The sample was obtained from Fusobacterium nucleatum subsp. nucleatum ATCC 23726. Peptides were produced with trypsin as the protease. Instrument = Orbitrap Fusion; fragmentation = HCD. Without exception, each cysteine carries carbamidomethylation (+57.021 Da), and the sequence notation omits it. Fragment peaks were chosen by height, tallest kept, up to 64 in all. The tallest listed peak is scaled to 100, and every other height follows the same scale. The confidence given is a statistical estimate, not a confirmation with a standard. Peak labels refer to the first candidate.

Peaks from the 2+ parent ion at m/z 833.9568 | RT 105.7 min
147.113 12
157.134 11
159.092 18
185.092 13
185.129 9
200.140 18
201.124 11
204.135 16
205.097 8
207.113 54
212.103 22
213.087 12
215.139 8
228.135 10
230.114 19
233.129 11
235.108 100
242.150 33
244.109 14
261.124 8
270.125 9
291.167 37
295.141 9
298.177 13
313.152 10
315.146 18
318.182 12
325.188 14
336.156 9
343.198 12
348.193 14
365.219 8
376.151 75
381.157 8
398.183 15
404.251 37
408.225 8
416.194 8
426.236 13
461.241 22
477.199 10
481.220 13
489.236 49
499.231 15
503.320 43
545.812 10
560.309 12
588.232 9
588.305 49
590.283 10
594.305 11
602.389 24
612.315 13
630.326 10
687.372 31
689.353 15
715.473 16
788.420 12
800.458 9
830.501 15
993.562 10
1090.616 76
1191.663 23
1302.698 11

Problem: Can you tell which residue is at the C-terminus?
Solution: Lysine (K)

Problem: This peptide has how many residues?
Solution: It contains 15 residues.

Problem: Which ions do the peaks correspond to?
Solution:
147.113: y(1)
204.135: y(2)
207.113: a(2)
235.108: b(2)
291.167: y(3)
325.188: int(IQT-H2O)
343.198: int(IQT)
348.193: b(3)
376.151: int(PYD)
404.251: y(4)
477.199: int(TPYD)
489.236: int(PYDI)
503.320: y(5)
545.812: y(10) 2+
588.305: int(PYDIV)
602.389: y(6)
687.372: int(PYDIVV)
715.473: y(7)
830.501: y(8)
993.562: y(9)
1090.616: y(10)
1191.663: y(11)
1302.698: y(12)-NH3

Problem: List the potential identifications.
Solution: YAIQTPYDIVVLSGK (99%)

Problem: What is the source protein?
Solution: Formiminotransferase-cyclodeaminase (HMPREF0397_0587, D5RBK2), residues 118 to 132.

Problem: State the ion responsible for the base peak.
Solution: m/z 235.108 corresponds to b(2), i.e. the first 2 residues (YA), charge 1+.

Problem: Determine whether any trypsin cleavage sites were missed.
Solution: No missed sites.